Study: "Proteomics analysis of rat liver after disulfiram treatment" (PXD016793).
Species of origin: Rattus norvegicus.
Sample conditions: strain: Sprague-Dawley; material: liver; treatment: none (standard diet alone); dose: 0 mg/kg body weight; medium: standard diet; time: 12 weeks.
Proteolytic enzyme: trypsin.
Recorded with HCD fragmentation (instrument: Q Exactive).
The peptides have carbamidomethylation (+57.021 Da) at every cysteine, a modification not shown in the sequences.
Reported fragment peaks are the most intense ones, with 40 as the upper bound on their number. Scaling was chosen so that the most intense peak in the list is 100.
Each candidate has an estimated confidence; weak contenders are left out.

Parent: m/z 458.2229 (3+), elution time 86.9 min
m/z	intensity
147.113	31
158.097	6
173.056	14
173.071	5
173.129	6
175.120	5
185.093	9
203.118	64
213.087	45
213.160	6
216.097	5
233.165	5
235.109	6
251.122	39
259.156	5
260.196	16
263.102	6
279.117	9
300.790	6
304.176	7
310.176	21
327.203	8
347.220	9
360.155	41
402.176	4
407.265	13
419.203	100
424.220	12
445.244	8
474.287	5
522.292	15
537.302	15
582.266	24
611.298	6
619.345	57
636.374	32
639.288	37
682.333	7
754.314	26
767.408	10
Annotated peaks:
147.113 → y1
260.196 → y2
407.265 → y3
522.292 → y4
619.345 → y5
310.176 → y5²⁺
304.176 → b2
419.203 → b3
582.266 → b4
639.288 → b5
754.314 → b6
402.176 → b3-NH3
173.056 → int(GD)
185.093 → int(DP-CO)
213.087 → int(DP)
235.109 → int(FD-CO)
263.102 → int(FD)
360.155 → int(PDF)
Best candidate: RFDYGDPDFIK (prob. 99%)
Calculated mass: 1371.6459 Da | Error: +0.7 ppm | Explained intensity: 64% | Protein's organism: Rattus norvegicus | Measured neutral mass: 1371.647 Da
Probable co-eluting peptide: FMVLNYK (2+, m/z 457.74): b2 279.117, y3 424.220, y4 537.302, y5 636.374, y6 767.408